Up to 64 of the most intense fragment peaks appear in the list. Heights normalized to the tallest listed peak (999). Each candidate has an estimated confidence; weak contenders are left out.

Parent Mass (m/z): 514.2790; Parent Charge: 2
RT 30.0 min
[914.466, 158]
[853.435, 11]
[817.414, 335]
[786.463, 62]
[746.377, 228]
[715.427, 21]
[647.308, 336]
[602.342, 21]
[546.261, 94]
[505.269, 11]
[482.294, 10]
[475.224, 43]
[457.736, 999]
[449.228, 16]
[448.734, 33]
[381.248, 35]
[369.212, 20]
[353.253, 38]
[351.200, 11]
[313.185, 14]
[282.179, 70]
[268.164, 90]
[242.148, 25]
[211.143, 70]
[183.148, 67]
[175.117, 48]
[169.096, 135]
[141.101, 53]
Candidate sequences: {"IPAVTANADR": "99%"}
PTMs: none
Precursor mass error: -2.3 ppm
Share of listed intensity explained: 94%
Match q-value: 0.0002
Peak assignments: internal-PA-CO = 141.101; internal-PA = 169.096; y1 = 175.117; a2 = 183.148; b2 = 211.143; internal-PAV = 268.164; b3 = 282.179; a4 = 353.253; internal-PAVT = 369.212; b4 = 381.248; y9-H2O 2+ = 448.734; y9 2+ = 457.736; y4 = 475.224; b5 = 482.294; precursor-H2O 2+ = 505.269; y5 = 546.261; y6 = 647.308; y7 = 746.377; y8 = 817.414; b9 = 853.435; y9 = 914.466
Probably mixed in: LQAIMARPK [z=2] - b2 = 242.148; b3 = 313.185; y5 = 602.342; y6 = 715.427; y7 = 786.463

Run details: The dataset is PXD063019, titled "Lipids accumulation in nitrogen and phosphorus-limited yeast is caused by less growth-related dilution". Organisms in this study: Yarrowia lipolytica and Rhodotorula toruloides. Conditions of this sample: strain: IFO0880; material: cells; method: label-free data-dependent acquisition, Orbitrap Fusion Lumos. Protein cleavage by trypsin. Fragment ions were generated by HCD.